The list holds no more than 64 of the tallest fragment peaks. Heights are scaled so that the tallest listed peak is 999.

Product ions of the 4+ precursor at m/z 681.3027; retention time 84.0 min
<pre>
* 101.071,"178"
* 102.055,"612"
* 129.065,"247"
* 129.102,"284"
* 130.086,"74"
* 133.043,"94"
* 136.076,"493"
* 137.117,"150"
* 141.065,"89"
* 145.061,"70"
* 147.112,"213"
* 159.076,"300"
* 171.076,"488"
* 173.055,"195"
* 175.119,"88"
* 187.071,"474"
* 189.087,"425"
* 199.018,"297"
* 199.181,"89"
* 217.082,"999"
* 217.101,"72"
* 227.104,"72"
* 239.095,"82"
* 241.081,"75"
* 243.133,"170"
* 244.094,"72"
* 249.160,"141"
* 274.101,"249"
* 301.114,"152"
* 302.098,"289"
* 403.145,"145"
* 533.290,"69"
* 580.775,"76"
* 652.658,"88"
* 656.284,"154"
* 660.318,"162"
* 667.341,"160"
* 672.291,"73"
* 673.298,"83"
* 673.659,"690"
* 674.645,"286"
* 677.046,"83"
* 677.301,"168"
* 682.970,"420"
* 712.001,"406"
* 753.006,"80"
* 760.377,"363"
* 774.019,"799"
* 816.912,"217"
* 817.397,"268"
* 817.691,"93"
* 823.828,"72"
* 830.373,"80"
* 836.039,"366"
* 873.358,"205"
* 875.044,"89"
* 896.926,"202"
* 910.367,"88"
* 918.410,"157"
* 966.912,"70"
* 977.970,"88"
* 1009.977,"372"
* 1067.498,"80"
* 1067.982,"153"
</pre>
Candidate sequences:
  TDGEGEDPEC(+57.02)LGEGKM(+15.99)ENPKGESLK, high, 90%
Chemical formula: C109H176N30O47S2
Precursor error: +2.6 ppm
Matched intensity: 60%
Backbone bonds with an ion: 11 of 24
Organism: Homo sapiens
Neutral mass: 2721.182 Da
Fragment annotation:
147.112,y_1 +K
533.290,y_5
667.341,y_12(2+)
760.377,y_14(2+) +GE
816.912,y_15(2+) +L
896.926,y_16(2+) +C(+57.02)
1009.977,y_18(2+) +PE
673.659,y_18(3+)
1067.498,y_19(2+) +D
712.001,y_19(3+)
774.019,y_21(3+) +GE
836.039,y_23(3+) +GE
217.082,b_2 +TD
274.101,b_3 +G
403.145,b_4 +E
129.102,y_1-H2O
130.086,y_1-NH3
189.087,a_2
677.046,precursor-NH3(4+)
145.061,int. DG-CO
159.076,int. GE-CO
173.055,int. DG
187.071,int. GE
227.104,int. PE
244.094,int. EN
302.098,int. DGE
102.055,immonium E
133.043,immonium C(cam)
677.301,precursor-NH3(4+) M+1

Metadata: Biological source: Homo sapiens. Experimental condition: material: breast tumour tissue (FFPE) spiked with super-SILAC mix. Protease used: trypsin. Fragmentation technique: HCD.